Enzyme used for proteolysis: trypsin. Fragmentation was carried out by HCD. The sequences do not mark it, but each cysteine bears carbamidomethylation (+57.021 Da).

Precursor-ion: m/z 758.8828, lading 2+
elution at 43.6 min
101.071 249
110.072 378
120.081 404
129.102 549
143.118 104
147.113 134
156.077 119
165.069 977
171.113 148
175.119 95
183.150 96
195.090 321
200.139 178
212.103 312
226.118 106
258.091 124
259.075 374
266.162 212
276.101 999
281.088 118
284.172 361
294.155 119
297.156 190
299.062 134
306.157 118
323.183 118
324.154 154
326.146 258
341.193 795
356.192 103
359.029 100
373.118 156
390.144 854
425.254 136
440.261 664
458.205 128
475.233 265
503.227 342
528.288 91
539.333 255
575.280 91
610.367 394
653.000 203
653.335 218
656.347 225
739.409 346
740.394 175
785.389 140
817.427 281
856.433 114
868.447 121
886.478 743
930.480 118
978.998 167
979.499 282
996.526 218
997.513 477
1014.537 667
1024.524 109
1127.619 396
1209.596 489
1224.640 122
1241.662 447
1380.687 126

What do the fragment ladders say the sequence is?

The precursor m/z of 758.8828 at charge 2+ translates to a neutral mass of 1515.751 Da.

The y-ion series, read from the C-terminus, with a start of 19.018 (water plus a proton):
y1 147.113: +128.095 = K
y2 284.172: +137.059 = H
y3 341.193: +57.021 = G
y4 440.261: +99.068 = V
y5 539.333: +99.072 = V
y6 610.367: +71.034 = A
y7 739.409: +129.042 = E
y8 886.478: +147.069 = F
y9 1014.537: +128.059 = Q
y10 1127.619: +113.082 = L/I
y11 1241.662: +114.043 = N
What remains between the final y ion and the whole peptide (MH+)? 275.10 = maybe M(+15.99) + Q; order not shown

b series, read from the N-terminus, beginning at a proton (1.007):
b2 276.101: +275.094 = maybe M(+15.99) + Q; order not shown
b3 390.144: +114.043 = N
b4 503.227: +113.083 = L/I

These steps get as far as {275.094}NLQFEAVVGHK, leaving the gaps open. L is written for L/I.

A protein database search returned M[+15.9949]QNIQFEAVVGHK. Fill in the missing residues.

275.094 = M[+15.9949]Q (calculated 275.094)
Calculated mass 1515.750 Da; observed 1515.751 Da.

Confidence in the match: very strong, 99%
Matched peaks: {"101.07": "immonium Q", "110.07": "immonium H", "120.08": "immonium F", "129.10": "y1-H2O", "143.12": "internal AV-CO", "147.11": "y1", "171.11": "internal AV", "212.10": "b2-CH4SO", "258.09": "b2-H2O", "259.08": "b2-NH3", "266.16": "y2-H2O", "276.10": "b2", "284.17": "y2", "294.16": "internal VGH", "323.18": "y3-H2O", "326.15": "b3-CH4SO", "341.19": "y3", "356.19": "internal QNI", "373.12": "b3-NH3", "390.14": "b3", "440.26": "y4", "475.23": "a4", "503.23": "b4", "539.33": "y5", "610.37": "y6", "739.41": "y7", "886.48": "y8", "996.53": "y9-H2O", "997.51": "y9-NH3", "1014.54": "y9", "1127.62": "y10", "1224.64": "y11-NH3", "1241.66": "y11"}